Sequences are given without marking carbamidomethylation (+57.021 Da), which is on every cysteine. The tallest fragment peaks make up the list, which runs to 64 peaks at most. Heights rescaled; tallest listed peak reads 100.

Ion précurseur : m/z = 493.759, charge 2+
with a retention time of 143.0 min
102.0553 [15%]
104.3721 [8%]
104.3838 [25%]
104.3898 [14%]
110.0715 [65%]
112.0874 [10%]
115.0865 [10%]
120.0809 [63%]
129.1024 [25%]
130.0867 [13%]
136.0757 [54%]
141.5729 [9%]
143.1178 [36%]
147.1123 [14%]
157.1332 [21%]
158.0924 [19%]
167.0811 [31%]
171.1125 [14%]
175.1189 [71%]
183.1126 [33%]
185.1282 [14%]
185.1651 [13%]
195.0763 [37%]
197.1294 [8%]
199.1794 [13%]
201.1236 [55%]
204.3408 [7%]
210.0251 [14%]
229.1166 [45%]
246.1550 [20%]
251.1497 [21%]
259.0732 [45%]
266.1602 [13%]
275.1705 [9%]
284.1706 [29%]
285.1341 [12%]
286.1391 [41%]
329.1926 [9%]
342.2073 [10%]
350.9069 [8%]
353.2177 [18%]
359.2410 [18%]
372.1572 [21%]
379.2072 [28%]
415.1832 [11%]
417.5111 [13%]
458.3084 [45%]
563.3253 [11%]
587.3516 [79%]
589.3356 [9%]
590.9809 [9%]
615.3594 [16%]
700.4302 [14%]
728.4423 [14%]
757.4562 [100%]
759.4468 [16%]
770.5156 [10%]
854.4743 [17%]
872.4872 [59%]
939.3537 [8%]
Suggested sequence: (-17.03)-QM(+15.99)LALFHK
How sure: high
Alternatives: -
Modified residues: cyclisation to pyroglutamate on the N-terminus and oxidation on M2; Matched intensity: 24%; Backbone bonds with an ion: 4 of 7; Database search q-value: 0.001; Source protein: Glycoside hydrolase, family 31 (L490_3987, A0ABR4RAW1); Precursor neutral mass: 985.503 Da; Order not fixed by the main ion series: Q1-M2, A4-F6
Marked peaks:
immonium H	110.0715
immonium F	120.0809
y1-H2O	129.1024
y1-NH3	130.0867
y1	147.1123
b2-CH4SO	195.0763
b2	259.0732
y2-H2O	266.1602
y2	284.1706
b3	372.1572
y5	615.3594
y6	728.4423

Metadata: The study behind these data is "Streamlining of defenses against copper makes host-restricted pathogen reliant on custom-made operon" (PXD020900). The sample material stems from Bordetella bronchiseptica. The proteins were cleaved with trypsin. Acquisition was done on Q Exactive.